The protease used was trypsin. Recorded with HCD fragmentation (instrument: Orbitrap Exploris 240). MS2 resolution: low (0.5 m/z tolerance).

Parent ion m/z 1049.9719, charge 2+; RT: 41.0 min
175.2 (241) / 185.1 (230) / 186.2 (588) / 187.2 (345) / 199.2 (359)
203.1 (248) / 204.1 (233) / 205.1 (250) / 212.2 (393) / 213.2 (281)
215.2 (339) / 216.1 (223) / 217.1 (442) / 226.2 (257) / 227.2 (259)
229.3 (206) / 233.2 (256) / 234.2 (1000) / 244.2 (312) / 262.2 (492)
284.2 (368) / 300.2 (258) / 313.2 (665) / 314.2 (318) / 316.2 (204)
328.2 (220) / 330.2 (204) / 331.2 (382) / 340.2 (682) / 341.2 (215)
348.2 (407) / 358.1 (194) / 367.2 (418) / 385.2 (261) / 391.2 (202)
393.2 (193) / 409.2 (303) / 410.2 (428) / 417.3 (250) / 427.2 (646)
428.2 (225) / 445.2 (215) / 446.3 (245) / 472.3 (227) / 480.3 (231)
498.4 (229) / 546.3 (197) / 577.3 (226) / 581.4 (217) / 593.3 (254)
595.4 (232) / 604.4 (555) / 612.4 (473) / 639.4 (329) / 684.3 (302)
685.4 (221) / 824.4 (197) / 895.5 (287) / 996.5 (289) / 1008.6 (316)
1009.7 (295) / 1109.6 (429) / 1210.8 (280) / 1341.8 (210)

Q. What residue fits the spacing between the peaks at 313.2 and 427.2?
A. The match is asparagine (N): gap 114.0, residue mass 114.0.

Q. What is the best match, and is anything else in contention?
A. GKPNQSPDATLTMDSENFF (0.99)

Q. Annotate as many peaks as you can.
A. y2 at 313.2 | y3 at 427.2 | b2 at 186.2 | b6 at 612.4 | b8 at 824.4 | b9 at 895.5 | b10 at 996.5 | b11 at 1109.6 | b12 at 1210.8 | b13 at 1341.8 | y3-H2O at 409.2 | y3-NH3 at 410.2 | b6-NH3 at 595.4 | y3 isotope at 428.2

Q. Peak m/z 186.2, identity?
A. The ion b2 accounts for m/z 186.2: the first 2 residues (GK), charge 1+.

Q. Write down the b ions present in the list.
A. b2, b6, b8, b9, b10, b11, b12 and b13.

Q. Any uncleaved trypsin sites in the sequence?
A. None present.